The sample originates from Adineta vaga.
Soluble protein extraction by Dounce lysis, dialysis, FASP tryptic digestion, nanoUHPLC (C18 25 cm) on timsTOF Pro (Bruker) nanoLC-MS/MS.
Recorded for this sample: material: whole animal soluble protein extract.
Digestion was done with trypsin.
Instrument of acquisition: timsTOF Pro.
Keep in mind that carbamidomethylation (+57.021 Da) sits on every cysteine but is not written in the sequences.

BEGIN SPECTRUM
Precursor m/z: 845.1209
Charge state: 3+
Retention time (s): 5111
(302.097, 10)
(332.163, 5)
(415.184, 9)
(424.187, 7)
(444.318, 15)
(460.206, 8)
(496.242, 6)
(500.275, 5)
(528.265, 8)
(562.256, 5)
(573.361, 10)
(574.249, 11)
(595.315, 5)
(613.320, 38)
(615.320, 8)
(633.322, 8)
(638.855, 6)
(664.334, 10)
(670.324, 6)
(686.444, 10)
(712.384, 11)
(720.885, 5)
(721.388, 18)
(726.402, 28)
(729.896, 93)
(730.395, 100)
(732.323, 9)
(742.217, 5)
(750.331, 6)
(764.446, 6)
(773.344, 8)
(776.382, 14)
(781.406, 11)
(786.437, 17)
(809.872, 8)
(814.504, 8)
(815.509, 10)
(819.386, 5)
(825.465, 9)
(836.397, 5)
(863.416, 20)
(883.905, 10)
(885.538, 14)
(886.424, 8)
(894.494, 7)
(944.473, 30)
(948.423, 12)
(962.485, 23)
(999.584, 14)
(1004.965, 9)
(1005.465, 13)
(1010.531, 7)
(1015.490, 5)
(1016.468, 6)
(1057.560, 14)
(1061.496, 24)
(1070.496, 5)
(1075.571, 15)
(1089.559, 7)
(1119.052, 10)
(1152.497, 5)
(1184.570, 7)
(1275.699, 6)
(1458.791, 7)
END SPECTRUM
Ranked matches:
- YSVPDSTLVIPSSSTNAQLEAILK: very likely
Modified residues: none; Error: +3.4 ppm; Intensity explained: 59%; Bond coverage: 11 of 23; Order taken from the database: Y1-D5, S6-T7, P11-T15, A21-K24
Annotated peaks:
332.16: b3-H2O
444.32: y4
460.21: internal-PSSST
562.26: b5
573.36: y5
574.25: internal-PSSSTN
613.32: internal-PDSTLV
686.44: y6
720.89: y14-H2O++
721.39: y14-NH3++
729.90: y14++
730.40: y14++ isotope
732.32: b7-H2O
750.33: b7
786.44: y15++
814.50: y7
863.42: b8
885.54: y8
944.47: b9-H2O
962.49: b9
999.58: y9
1057.56: b10-H2O
1075.57: b10
1458.79: y14